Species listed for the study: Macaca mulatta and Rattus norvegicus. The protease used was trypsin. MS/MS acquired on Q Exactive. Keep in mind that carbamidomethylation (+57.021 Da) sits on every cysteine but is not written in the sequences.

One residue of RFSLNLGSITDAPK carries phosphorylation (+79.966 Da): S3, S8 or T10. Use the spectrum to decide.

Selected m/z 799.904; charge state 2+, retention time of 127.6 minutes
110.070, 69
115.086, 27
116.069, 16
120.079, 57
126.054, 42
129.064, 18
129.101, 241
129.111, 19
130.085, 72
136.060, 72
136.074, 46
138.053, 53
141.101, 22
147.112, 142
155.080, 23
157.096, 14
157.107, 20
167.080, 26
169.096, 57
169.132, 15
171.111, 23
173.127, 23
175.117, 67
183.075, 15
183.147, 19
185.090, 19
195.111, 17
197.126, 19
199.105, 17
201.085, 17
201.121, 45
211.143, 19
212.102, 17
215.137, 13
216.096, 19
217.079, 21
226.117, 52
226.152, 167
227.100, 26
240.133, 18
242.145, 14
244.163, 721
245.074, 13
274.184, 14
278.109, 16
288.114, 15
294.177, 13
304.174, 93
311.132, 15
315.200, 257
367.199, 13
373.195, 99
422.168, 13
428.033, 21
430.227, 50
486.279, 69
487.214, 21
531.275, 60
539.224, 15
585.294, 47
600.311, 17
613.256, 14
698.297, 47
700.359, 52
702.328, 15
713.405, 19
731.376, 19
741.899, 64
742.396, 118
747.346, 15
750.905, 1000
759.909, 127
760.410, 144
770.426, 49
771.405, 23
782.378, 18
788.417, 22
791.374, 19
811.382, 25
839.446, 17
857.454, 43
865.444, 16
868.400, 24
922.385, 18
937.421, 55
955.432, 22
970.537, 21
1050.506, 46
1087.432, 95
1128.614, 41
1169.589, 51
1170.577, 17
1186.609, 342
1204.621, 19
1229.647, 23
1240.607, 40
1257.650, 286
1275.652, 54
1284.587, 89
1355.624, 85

The evidence from b5+ at 698.297, b6+ at 811.382 and y11+ at 1128.614 fits S3 and not S8. The signal assigned to y5+ at 531.275, b5+ at 698.297 and y11+ at 1128.614 is compatible with S3 and not with T10. The answer is S3, corresponding to RFS[+79.9663]LNLGSITDAPK.

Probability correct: 0.99
Fragment assignments:
120.08 → immonium F
129.10 → y1-H2O+
129.11 → a1+
130.09 → y1-NH3+
141.10 → AP-CO internal
147.11 → y1+
169.10 → AP internal
171.11 → LG internal
173.13 → SI-CO internal
197.13 → IT-H2O internal
201.12 → SI internal
215.14 → IT internal
217.08 → TD internal
226.15 → y2-H2O+
244.16 → y2+
304.17 → b2+
315.20 → y3+
373.20 → b3-H3PO4+
430.23 → y4+
486.28 → b4-H3PO4+
531.28 → y5+
698.30 → b5+
713.41 → b6-H3PO4+
750.91 → precursor-H3PO4++
770.43 → b7-H3PO4+
791.37 → precursor-NH3++
811.38 → b6+
857.45 → b8-H3PO4+
868.40 → b7+
937.42 → b8-H2O+
955.43 → b8+
970.54 → b9-H3PO4+
1050.51 → b9-H2O+
1128.61 → y11+
1186.61 → b11-H3PO4+
1257.65 → b12-H3PO4+
1284.59 → b11+
1355.62 → b12+